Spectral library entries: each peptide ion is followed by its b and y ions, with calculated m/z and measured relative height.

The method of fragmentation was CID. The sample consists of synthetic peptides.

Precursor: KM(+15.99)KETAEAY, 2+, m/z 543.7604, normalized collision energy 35
mz 182.081 abund 174 y1
mz 253.118 abund 180 y2
mz 267.141 abund 7 b4++
mz 276.138 abund 74 b2
mz 317.665 abund 6 b5++
mz 353.184 abund 61 b6++
mz 382.161 abund 23 y3
mz 404.233 abund 70 b3
mz 406.195 abund 11 y7++
mz 417.705 abund 146 b7++
mz 453.198 abund 1000 y4
mz 453.223 abund 1000 b8++
mz 479.713 abund 31 y8++
mz 533.275 abund 99 b4
mz 554.246 abund 15 y5
mz 634.323 abund 43 b5
mz 683.288 abund 29 y6
mz 705.360 abund 153 b6
mz 811.383 abund 87 y7
mz 834.403 abund 244 b7
mz 905.440 abund 77 b8
mz 958.419 abund 173 y8

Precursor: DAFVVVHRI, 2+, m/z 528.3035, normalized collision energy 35
mz 187.071 abund 32 b2
mz 262.669 abund 13 y4++
mz 288.203 abund 148 y2
mz 312.203 abund 59 y5++
mz 334.140 abund 521 b3
mz 361.737 abund 145 y6++
mz 384.706 abund 1 b7++
mz 425.262 abund 385 y3
mz 433.208 abund 341 b4
mz 435.271 abund 273 y7++
mz 462.756 abund 519 b8++
mz 470.790 abund 110 y8++
mz 524.330 abund 9 y4
mz 532.277 abund 82 b5
mz 623.399 abund 1000 y5
mz 631.345 abund 55 b6
mz 722.467 abund 337 y6
mz 768.404 abund 84 b7
mz 869.536 abund 40 y7
mz 924.505 abund 3 b8

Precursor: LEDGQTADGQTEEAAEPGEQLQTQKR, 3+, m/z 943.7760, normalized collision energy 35
mz 303.214 abund 3 y2
mz 358.161 abund 23 b3
mz 387.235 abund 6 y6++
mz 415.182 abund 11 b4
mz 431.272 abund 10 y3
mz 451.264 abund 11 y7++
mz 515.786 abund 6 y8++
mz 532.320 abund 36 y4
mz 543.241 abund 50 b5
mz 544.296 abund 29 y9++
mz 592.823 abund 389 y10++
mz 644.289 abund 42 b6
mz 657.344 abund 97 y11++
mz 660.379 abund 33 y5
mz 692.863 abund 42 y12++
mz 715.326 abund 41 b7
mz 728.381 abund 95 y13++
mz 773.463 abund 31 y6
mz 792.902 abund 79 y14++
mz 830.353 abund 81 b8
mz 857.424 abund 293 y15++
mz 887.374 abund 6 b9
mz 901.521 abund 33 y7
mz 907.948 abund 216 y16++
mz 971.977 abund 40 y17++
mz 1000.488 abund 317 y18++
mz 1015.433 abund 24 b10
mz 1030.564 abund 7 y8
mz 1058.001 abund 830 y19++
mz 1087.585 abund 12 y9
mz 1093.520 abund 352 y20++
mz 1116.480 abund 8 b11
mz 1144.043 abund 1000 y21++
mz 1184.638 abund 175 y10
mz 1208.073 abund 71 y22++
mz 1236.583 abund 214 y23++
mz 1245.523 abund 8 b12
mz 1294.097 abund 493 y24++
mz 1313.681 abund 18 y11
mz 1358.618 abund 20 y25++
mz 1374.566 abund 14 b13
mz 1384.718 abund 7 y12
mz 1445.603 abund 9 b14
mz 1455.755 abund 10 y13
mz 1516.640 abund 13 b15
mz 1584.798 abund 4 y14
mz 1645.682 abund 60 b16
mz 1713.840 abund 1 y15
mz 1799.757 abund 1 b18
mz 1814.888 abund 1 y16
mz 1928.799 abund 3 b19

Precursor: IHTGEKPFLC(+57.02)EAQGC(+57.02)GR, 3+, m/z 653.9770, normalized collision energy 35
mz 205.113 abund 2 b4++
mz 225.100 abund 1 y4++
mz 232.140 abund 6 y2
mz 251.150 abund 209 b2
mz 324.648 abund 6 y6++
mz 352.198 abund 46 b3
mz 382.208 abund 1 b7++
mz 389.169 abund 2 y7++
mz 392.171 abund 16 y3
mz 409.219 abund 6 b4
mz 449.193 abund 103 y4
mz 455.743 abund 3 b8++
mz 469.184 abund 27 y8++
mz 512.285 abund 26 b9++
mz 525.726 abund 16 y9++
mz 538.262 abund 19 b5
mz 577.251 abund 92 y5
mz 592.300 abund 25 b10++
mz 599.261 abund 4 y10++
mz 648.288 abund 1000 y6
mz 666.357 abund 9 b6
mz 692.340 abund 64 b12++
mz 711.834 abund 52 y12++
mz 756.369 abund 46 b13++
mz 763.410 abund 3 b7
mz 777.331 abund 67 y7
mz 784.880 abund 5 b14++
mz 804.867 abund 269 y14++
mz 855.390 abund 761 y15++
mz 893.406 abund 11 b16++
mz 910.478 abund 8 b8
mz 923.920 abund 11 y16++
mz 937.361 abund 55 y8
mz 1023.562 abund 24 b9
mz 1050.446 abund 11 y9
mz 1183.593 abund 3 b10
mz 1197.514 abund 4 y10
mz 1294.567 abund 18 y11
mz 1312.635 abund 2 b11
mz 1383.673 abund 2 b12

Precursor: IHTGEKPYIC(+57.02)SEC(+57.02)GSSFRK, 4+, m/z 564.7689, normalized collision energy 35
mz 179.776 abund 4 y4+++
mz 205.113 abund 6 b4++
mz 251.150 abund 150 b2
mz 255.141 abund 4 b7+++
mz 269.161 abund 10 y4++
mz 281.138 abund 7 y7+++
mz 303.214 abund 9 y2
mz 309.496 abund 6 b8+++
mz 312.677 abund 10 y5++
mz 324.152 abund 3 y8+++
mz 341.188 abund 20 y6++
mz 347.191 abund 8 b9+++
mz 352.198 abund 21 b3
mz 353.163 abund 9 y9+++
mz 382.208 abund 4 b7++
mz 400.534 abund 10 b10+++
mz 406.506 abund 12 y10+++
mz 409.219 abund 19 b4
mz 421.203 abund 81 y7++
mz 429.545 abund 13 b11+++
mz 444.201 abund 25 y11+++
mz 450.282 abund 35 y3
mz 463.740 abund 25 b8++
mz 472.559 abund 19 b12+++
mz 485.724 abund 37 y8++
mz 498.555 abund 31 y12+++
mz 520.282 abund 96 b9++
mz 525.903 abund 14 b13+++
mz 529.240 abund 100 y9++
mz 530.906 abund 186 y13+++
mz 537.314 abund 187 y4
mz 538.262 abund 128 b5
mz 544.910 abund 148 b14+++
mz 573.604 abund 36 y14+++
mz 573.920 abund 36 b15+++
mz 600.298 abund 32 b10++
mz 602.931 abund 18 b16+++
mz 609.255 abund 98 y10++
mz 616.619 abund 26 y15+++
mz 624.346 abund 40 y5
mz 635.626 abund 214 y16+++
mz 651.954 abund 29 b17+++
mz 666.357 abund 92 b6
mz 669.308 abund 1000 y17+++
mz 681.368 abund 75 y6
mz 714.995 abund 48 y18+++
mz 747.329 abund 54 y12++
mz 763.410 abund 8 b7
mz 788.350 abund 20 b13++
mz 795.856 abund 139 y13++
mz 816.861 abund 13 b14++
mz 841.398 abund 28 y7
mz 859.903 abund 17 y14++
mz 860.377 abund 16 b15++
mz 903.893 abund 3 b16++
mz 926.473 abund 6 b8
mz 952.935 abund 8 y16++
mz 970.441 abund 5 y8
mz 1039.557 abund 1 b9
mz 1055.478 abund 1 b18++
mz 1057.473 abund 5 y9
mz 1071.988 abund 1 y18++
mz 1199.588 abund 1 b10
mz 1415.662 abund 1 b12

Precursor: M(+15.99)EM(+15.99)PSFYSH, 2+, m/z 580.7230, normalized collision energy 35
mz 243.109 abund 50 y2
mz 277.085 abund 229 b2
mz 277.124 abund 229 y4++
mz 369.166 abund 11 y6++
mz 406.172 abund 178 y3
mz 424.121 abund 415 b3
mz 442.684 abund 97 y7++
mz 507.205 abund 11 y8++
mz 521.173 abund 7 b4
mz 553.241 abund 90 y4
mz 608.205 abund 17 b5
mz 640.273 abund 36 y5
mz 737.325 abund 1000 y6
mz 755.274 abund 50 b6
mz 884.361 abund 237 y7
mz 918.337 abund 46 b7
mz 1005.369 abund 48 b8
mz 1013.403 abund 16 y8

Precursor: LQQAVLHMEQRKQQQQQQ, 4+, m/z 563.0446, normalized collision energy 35
mz 242.150 abund 76 b2
mz 275.135 abund 4 y2
mz 357.860 abund 1 y8+++
mz 370.208 abund 11 b3
mz 395.732 abund 8 b7++
mz 400.546 abund 2 y9+++
mz 403.194 abund 2 y3
mz 441.246 abund 7 b4
mz 443.560 abund 1 y10+++
mz 458.236 abund 2 y7++
mz 461.252 abund 3 b8++
mz 487.241 abund 8 y11+++
mz 488.270 abund 5 b12+++
mz 530.956 abund 54 b13+++
mz 531.252 abund 24 y4
mz 532.927 abund 28 y12+++
mz 536.286 abund 9 y8++
mz 540.314 abund 14 b5
mz 570.622 abund 7 y13+++
mz 589.803 abund 1 b10++
mz 600.316 abund 21 y9++
mz 616.328 abund 17 b15+++
mz 653.398 abund 62 b6
mz 659.015 abund 91 b16+++
mz 659.311 abund 91 y5
mz 664.837 abund 1000 y10++
mz 667.854 abund 5 b11++
mz 670.010 abund 10 y16+++
mz 701.701 abund 147 b17+++
mz 730.357 abund 44 y11++
mz 787.369 abund 3 y6
mz 790.457 abund 6 b7
mz 795.930 abund 3 b13++
mz 798.887 abund 35 y12++
mz 855.429 abund 25 y13++
mz 904.963 abund 19 y14++
mz 915.464 abund 6 y7
mz 921.497 abund 1 b8
mz 923.989 abund 18 b15++
mz 940.481 abund 8 y15++
mz 988.018 abund 4 b16++
mz 1004.511 abund 1 y16++
mz 1050.540 abund 1 b9

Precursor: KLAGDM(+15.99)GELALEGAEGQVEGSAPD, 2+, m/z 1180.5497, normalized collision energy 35
mz 446.188 abund 19 y5
mz 485.272 abund 52 b5
mz 575.231 abund 79 y6
mz 632.307 abund 43 b6
mz 674.299 abund 92 y7
mz 689.329 abund 36 b7
mz 751.364 abund 19 b15++
mz 779.875 abund 28 b16++
mz 802.358 abund 53 y8
mz 818.371 abund 129 b8
mz 859.379 abund 83 y9
mz 893.438 abund 104 b18++
mz 931.455 abund 228 b9
mz 957.959 abund 99 b19++
mz 986.470 abund 117 b20++
mz 988.422 abund 115 y10
mz 1002.492 abund 485 b10
mz 1029.986 abund 305 b21++
mz 1059.459 abund 57 y11
mz 1065.505 abund 1000 b22++
mz 1114.031 abund 225 b23++
mz 1115.577 abund 540 b11
mz 1116.480 abund 694 y12
mz 1244.619 abund 585 b12
mz 1245.523 abund 422 y13
mz 1301.641 abund 123 b13
mz 1358.607 abund 167 y14
mz 1372.678 abund 265 b14
mz 1429.644 abund 85 y15
mz 1501.720 abund 375 b15
mz 1542.728 abund 59 y16
mz 1558.742 abund 56 b16
mz 1671.771 abund 6 y17
mz 1686.800 abund 157 b17
mz 1728.792 abund 14 y18
mz 1785.869 abund 205 b18
mz 1875.828 abund 65 y19
mz 1914.911 abund 157 b19
mz 1971.933 abund 37 b20
mz 1990.855 abund 11 y20

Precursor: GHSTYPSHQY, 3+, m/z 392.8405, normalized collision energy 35
mz 182.081 abund 71 y1
mz 192.087 abund 2 b4++
mz 195.088 abund 38 b2
mz 224.103 abund 1 y3++
mz 273.619 abund 492 b5++
mz 282.120 abund 6 b3
mz 310.140 abund 21 y2
mz 316.145 abund 1000 y5++
mz 322.145 abund 107 b6++
mz 365.661 abund 41 b7++
mz 383.167 abund 278 b4
mz 397.677 abund 4 y6++
mz 434.191 abund 10 b8++
mz 447.199 abund 20 y3
mz 448.201 abund 12 y7++
mz 491.717 abund 2 y8++
mz 498.220 abund 151 b9++
mz 534.231 abund 234 y4
mz 546.231 abund 872 b5
mz 631.283 abund 789 y5
mz 643.283 abund 1 b6
mz 867.374 abund 2 b8